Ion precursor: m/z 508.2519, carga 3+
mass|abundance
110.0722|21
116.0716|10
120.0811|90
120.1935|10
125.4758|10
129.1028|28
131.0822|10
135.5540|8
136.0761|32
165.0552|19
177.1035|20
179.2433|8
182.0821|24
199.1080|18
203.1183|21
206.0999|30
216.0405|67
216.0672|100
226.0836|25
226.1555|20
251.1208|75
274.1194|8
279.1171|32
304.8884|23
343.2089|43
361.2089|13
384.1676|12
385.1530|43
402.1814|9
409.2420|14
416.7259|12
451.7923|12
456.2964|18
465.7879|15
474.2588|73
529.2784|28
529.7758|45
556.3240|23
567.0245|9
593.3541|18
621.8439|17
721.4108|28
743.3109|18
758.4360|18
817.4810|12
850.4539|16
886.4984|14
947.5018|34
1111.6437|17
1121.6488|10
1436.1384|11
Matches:
1. ENGFQPEGAHLPRA [probable, 90%]
Modifications: none; Molecular formula: C66H99N21O21; Monoisotopic mass: 1521.7324 Da; Backbone bonds with an ion: 6 of 13; Stretches of unproven order: E1-Q5, G8-A9, P12-A14
Annotation:
| m/z | ion |
|---|---|
| 343.21 | y3 +PRA |
| 456.30 | y4 +L |
| 593.35 | y5 +H |
| 721.41 | y7 +GA |
| 361.21 | y7^2+ |
| 850.45 | y8 +E |
| 947.50 | y9 +P |
| 474.26 | y9^2+ |
| 416.73 | y8-H2O^2+ |
| 529.28 | y10-H2O^2+ |
| 529.78 | y10-NH3^2+ |
| 226.08 | b2-H2O |
| 110.07 | H immonium |
| 120.08 | F immonium |

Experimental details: Species of origin: Hermetia illucens. Sample details: material: whole larvae; time: fifth-instar larvae, 24 h after challenge; treatment: untreated control; extract: 8 M urea lysate, ultrafiltration filtrate (peptides). Measurement was carried out with no protease digestion. Recorded with HCD fragmentation (instrument: Q Exactive HF-X).